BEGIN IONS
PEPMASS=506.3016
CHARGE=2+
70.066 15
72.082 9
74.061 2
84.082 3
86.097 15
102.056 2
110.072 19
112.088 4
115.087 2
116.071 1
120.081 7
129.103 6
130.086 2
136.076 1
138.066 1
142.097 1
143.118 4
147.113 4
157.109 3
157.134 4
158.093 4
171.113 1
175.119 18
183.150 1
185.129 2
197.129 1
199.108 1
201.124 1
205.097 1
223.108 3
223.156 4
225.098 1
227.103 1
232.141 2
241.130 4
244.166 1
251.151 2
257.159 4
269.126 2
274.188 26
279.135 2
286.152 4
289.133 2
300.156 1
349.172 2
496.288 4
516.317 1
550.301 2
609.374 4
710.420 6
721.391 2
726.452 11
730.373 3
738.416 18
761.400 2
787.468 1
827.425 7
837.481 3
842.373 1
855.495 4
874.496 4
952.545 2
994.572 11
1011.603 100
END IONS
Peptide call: REPILEVR
Conf.: almost certain
Modified residues: none
Elemental formula: C44H78N14O13
Mass error: +1.4 ppm
Bonds covered: 6 of 7
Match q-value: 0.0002
Order not shown by the fragments: P3-I4
Interpreted peaks: 70.066: imm. P, 72.082: imm. V, 86.097: imm. L/I, 102.056: imm. E, 112.088: imm. R-17, 157.109: y1-18, 158.093: y1-17, 175.119: y1, 257.159: y2-17, 269.126: b2-17, 274.188: y2, 286.152: b2, 496.288: b4, 516.317: y4, 609.374: b5, 710.420: a6, 721.391: b6-17, 726.452: y6, 738.416: b6, 837.481: b7, 855.495: y7, 1011.603: prec

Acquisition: This one is from Streptomyces rimosus subsp. rimosus. Protein cleavage by trypsin. Mass spectrometer: Q Exactive HF. Processing: isotope clusters collapsed and converted to charge 1; other peaks left as measured.